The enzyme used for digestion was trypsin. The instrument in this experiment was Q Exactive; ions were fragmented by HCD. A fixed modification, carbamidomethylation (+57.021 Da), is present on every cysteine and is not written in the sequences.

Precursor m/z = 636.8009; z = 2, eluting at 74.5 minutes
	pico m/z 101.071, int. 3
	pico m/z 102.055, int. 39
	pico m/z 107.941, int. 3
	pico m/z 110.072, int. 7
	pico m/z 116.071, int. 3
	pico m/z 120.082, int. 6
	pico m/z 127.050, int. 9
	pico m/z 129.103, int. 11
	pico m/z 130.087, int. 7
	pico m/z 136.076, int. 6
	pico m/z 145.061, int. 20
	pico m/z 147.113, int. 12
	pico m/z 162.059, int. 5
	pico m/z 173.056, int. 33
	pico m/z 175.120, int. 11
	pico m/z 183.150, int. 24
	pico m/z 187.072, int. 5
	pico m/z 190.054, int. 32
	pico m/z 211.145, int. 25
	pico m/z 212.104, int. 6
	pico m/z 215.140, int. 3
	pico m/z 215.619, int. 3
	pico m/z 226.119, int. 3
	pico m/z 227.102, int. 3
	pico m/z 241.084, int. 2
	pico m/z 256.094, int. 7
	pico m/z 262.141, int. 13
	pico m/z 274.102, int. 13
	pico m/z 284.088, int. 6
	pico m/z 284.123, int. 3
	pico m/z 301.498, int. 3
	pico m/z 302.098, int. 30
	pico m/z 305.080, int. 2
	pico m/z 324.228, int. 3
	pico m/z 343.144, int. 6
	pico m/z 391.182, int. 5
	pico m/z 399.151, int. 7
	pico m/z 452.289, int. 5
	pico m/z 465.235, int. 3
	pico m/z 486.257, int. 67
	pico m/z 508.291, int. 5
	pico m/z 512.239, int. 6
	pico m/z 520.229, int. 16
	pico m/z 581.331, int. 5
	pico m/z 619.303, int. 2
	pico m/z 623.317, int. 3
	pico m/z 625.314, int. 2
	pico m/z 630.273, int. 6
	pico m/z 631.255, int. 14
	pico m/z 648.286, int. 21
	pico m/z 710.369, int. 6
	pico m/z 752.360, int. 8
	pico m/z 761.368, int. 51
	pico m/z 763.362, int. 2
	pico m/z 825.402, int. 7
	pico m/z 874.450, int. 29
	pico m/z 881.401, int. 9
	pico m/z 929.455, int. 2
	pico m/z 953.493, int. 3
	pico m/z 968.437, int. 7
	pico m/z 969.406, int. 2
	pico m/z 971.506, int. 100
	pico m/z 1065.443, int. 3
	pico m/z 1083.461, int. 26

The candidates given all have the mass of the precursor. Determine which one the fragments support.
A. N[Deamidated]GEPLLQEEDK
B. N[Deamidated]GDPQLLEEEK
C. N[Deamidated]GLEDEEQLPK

Result: A, N[Deamidated]GEPLLQEEDK. Looking at matched b and y ions, we get 14 for A, 2 for B and 2 for C.

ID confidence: 0.99
Labelled peaks: 101.071 [immonium Q], 102.055 [immonium E], 129.103 [y1-18], 130.087 [y1-17], 145.061 [a2], 147.113 [y1], 173.056 [b2], 183.150 [PL-28 internal], 187.072 [GE internal], 211.145 [PL internal], 227.102 [EP internal], 262.141 [y2], 274.102 [a3], 284.088 [b3-18], 284.123 [GEP internal], 302.098 [b3], 324.228 [PLL internal], 391.182 [y3], 399.151 [b4], 452.289 [PLLQ internal], 486.257 [y8^2], 512.239 [b5], 520.229 [y4], 581.331 [PLLQE internal], 625.314 [b6], 630.273 [y5-18], 631.255 [y5-17], 648.286 [y5], 710.369 [PLLQEE internal], 761.368 [y6], 874.450 [y7], 953.493 [y8-18], 971.506 [y8]